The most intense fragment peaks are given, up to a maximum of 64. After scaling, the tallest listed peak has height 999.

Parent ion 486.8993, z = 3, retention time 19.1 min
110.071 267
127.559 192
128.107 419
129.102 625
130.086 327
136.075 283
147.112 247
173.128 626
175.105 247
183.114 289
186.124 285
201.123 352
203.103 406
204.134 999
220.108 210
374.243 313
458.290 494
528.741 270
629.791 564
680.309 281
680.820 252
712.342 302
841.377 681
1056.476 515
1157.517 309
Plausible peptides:
1. VTTTSQEYDRMK, probability 0.99
Elemental formula: C60H99N17O23S
Error: -4.1 ppm
Matched intensity: 65%
Organism: Mus musculus
Residues whose order the peaks leave open: S5-Q6, Y8-M11
Ions assigned: y1 +K 147.112, y5 712.342, y6 +E 841.377, y8 +SQ 1056.476, y8++ 528.741, y9 +T 1157.517, y10++ +T 629.791, y11++ +T 680.309, b2 +VT 201.123, y1-H2O 129.102, y1-NH3 130.086, b2-H2O 183.114, a2 173.128, TT-CO internal 175.105, TT internal 203.103, imm(Y) 136.075

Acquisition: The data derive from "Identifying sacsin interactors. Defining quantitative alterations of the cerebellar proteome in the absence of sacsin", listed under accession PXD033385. The study covers Homo sapiens and Mus musculus. Experimental condition: strain: C57BL/6; material: cerebellum; genotype: Sacs knockout; extract: whole tissue lysate (8 M urea); method: Orbitrap Exploris 480. Proteolysis: trypsin. Acquired with HCD fragmentation.